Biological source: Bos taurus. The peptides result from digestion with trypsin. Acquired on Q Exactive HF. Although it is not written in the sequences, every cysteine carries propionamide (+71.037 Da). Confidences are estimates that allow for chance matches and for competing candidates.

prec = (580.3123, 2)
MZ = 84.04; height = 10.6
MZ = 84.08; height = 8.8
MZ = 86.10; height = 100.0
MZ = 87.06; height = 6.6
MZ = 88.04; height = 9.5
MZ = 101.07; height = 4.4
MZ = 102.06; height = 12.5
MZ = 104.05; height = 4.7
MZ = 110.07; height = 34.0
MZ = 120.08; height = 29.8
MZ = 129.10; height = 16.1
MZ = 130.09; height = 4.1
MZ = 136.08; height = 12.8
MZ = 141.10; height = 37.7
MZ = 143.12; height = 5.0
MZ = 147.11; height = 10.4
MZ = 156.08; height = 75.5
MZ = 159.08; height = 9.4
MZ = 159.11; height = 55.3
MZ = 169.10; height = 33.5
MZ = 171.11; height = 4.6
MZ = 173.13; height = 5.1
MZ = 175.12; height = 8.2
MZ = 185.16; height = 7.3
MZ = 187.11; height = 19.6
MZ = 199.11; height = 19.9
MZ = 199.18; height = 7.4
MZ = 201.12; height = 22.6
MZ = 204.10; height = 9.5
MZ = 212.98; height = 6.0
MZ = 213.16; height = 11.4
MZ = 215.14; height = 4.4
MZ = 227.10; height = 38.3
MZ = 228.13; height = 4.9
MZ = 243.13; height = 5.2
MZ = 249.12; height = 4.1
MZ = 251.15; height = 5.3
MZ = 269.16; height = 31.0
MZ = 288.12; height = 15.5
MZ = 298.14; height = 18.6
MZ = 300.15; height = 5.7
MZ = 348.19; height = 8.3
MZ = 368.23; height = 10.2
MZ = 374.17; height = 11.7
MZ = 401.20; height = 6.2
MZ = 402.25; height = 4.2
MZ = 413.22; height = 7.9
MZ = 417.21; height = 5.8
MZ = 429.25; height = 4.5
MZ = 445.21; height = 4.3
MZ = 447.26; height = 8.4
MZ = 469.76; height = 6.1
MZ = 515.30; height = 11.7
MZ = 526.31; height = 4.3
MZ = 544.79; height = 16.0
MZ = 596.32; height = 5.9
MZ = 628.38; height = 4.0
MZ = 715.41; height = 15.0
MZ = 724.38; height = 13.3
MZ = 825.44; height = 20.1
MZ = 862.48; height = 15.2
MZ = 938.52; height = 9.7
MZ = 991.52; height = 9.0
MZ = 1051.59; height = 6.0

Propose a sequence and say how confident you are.
APEFSIFVLH, probability 99%

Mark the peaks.
156.08 is y1; 269.16 is y2; 368.23 is y3; 515.30 is y4; 628.38 is y5; 715.41 is y6; 862.48 is y7; 991.52 is y8; 544.79 is y9++; 169.10 is b2; 298.14 is b3; 445.21 is b4; 251.15 is y2-H2O; 141.10 is a2; 417.21 is a4; 173.13 is internal SI-CO; 185.16 is internal VL-CO; 199.11 is internal PE-CO; 201.12 is internal SI; 213.16 is internal VL; 227.10 is internal PE; 348.19 is internal FSI; 374.17 is internal PEF; 447.26 is internal SIFV; 84.04 is imm(E-H2O); 86.10 is imm(L/I); 102.06 is imm(E); 110.07 is imm(H); 120.08 is imm(F)

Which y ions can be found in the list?
y1, y2, y3, y4, y5, y6, y7, y8 and y9.

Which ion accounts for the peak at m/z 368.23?
The peak at m/z 368.23 is assigned to y3, which represents the last 3 residues (VLH), charge 1+.